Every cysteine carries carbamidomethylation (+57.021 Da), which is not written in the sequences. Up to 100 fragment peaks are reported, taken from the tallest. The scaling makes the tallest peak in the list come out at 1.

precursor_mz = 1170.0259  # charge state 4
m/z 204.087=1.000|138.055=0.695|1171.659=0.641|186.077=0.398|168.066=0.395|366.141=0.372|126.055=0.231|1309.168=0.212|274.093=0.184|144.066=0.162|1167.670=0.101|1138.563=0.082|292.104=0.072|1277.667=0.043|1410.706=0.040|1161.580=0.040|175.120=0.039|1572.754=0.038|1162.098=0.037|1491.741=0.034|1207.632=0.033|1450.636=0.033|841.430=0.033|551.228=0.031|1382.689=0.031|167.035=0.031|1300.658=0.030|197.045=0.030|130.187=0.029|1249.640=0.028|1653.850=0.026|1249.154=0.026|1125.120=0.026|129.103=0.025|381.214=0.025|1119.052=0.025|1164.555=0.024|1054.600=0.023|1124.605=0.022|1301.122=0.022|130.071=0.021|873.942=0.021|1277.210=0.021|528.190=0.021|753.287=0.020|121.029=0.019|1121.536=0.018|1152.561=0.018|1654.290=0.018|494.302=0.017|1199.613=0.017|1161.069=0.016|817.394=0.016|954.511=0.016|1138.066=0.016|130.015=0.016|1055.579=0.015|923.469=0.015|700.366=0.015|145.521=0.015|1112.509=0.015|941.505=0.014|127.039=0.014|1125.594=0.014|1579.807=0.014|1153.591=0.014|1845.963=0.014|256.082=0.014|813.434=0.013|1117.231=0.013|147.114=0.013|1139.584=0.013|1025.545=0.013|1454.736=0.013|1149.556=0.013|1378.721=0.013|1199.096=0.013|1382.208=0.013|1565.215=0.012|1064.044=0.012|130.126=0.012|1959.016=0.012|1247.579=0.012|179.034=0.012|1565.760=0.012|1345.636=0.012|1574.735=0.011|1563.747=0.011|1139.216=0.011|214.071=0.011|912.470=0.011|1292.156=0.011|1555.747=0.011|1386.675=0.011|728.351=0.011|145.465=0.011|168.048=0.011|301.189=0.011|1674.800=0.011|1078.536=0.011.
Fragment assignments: 138.055 is oxonium HexNAc fragment; 144.066 is oxonium HexNAc fragment; 168.066 is oxonium HexNAc-2H2O; 175.120 is y1; 186.077 is oxonium HexNAc-H2O; 204.087 is oxonium HexNAc; 274.093 is oxonium NeuAc-H2O; 292.104 is oxonium NeuAc; 366.141 is oxonium HexHexNAc; 528.190 is oxonium Hex2HexNAc; 551.228 is y4; 753.287 is y6; 813.434 is b7; 941.505 is b8; 1054.600 is b9; 1078.536 is y19-NH3++; 1167.670 is b10; 1207.632 is Y0++; 1247.579 is y11; 1309.168 is Y1++; 1382.208 is Y1+Fuc++; 1410.706 is Y2++; 1491.741 is Y3++; 1572.754 is Y4++
Peptide candidates: {"KIESINQQLLPLGNISDNM[Oxidation]DR carrying about 2263 Da of N-glycan of unsettled composition": "very likely, 90%"}
Observed mass: 4676.074 Da

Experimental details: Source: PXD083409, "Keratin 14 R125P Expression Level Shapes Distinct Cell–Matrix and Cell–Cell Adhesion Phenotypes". The sample derives from Homo sapiens. The sample: material: integrin adhesion complexes from keratinocytes; time: 72 h culture; extract: DTBP-crosslinked integrin adhesion complex isolation, in-gel trypsin digestion. The protein sample was treated with trypsin for digestion. The instrument was Q Exactive HF.